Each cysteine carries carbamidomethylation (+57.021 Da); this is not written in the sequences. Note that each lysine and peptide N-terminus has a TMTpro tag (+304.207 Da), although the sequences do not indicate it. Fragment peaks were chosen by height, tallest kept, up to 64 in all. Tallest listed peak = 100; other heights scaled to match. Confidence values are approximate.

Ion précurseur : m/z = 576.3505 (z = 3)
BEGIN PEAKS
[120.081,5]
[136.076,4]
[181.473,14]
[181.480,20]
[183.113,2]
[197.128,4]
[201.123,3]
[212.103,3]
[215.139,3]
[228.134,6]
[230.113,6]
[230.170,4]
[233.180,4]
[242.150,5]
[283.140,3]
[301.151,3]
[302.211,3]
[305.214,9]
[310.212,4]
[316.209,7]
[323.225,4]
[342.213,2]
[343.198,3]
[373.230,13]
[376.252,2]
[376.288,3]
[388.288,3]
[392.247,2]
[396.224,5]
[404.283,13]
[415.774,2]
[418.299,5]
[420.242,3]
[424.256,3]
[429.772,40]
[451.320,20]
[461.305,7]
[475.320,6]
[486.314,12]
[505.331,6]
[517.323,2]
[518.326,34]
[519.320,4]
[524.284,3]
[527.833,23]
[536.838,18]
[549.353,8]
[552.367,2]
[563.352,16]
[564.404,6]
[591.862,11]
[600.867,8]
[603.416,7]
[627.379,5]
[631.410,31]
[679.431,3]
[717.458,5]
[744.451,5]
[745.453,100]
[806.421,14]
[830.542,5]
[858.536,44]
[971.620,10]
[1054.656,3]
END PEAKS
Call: VGGINLLTAGALAGVP (high, 99%)
Molecular formula: C72[13C]7H136N18[15N]2O22
Calculated mass: 1726.0314 Da
Mass error: -1.0 ppm
Backbone bonds with an ion: 9 of 15
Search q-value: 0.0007
Protein: Electrogenic aspartate/glutamate antiporter SLC25A12, mitochondrial (Slc25a12, Q8BH59)
Protein positions: 516-531
Taxon: Mus musculus
Precursor neutral mass: 1726.030 Da
Termini: one end was not made by the enzyme
Peaks accounted for: {"b5": 745.453, "b6": 858.536, "b3": 518.326, "b4": 631.410, "b1": 404.283, "b7": 971.620, "tag ion": 305.214, "b2": 461.305, "a4": 603.416, "internal-TAG": 230.113, "internal-GGI": 228.134, "internal-GAL": 242.150, "a6": 830.542, "a5": 717.458, "y2-H2O": 197.128, "b8-H2O": 1054.656, "y2": 215.139, "internal-TAGA": 301.151, "y4": 343.198, "internal-TAG-H2O": 212.103, "a1": 376.288}

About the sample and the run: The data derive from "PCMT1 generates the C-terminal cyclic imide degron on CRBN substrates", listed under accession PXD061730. The study covers Homo sapiens and Mus musculus. Recorded for this sample: run type: fraction series; material: hippocampus; tmt channels: wild type and Crbn knockout mice (4 each); fraction: 14. Protein cleavage by trypsin. Data were collected with HCD fragmentation on Orbitrap Eclipse.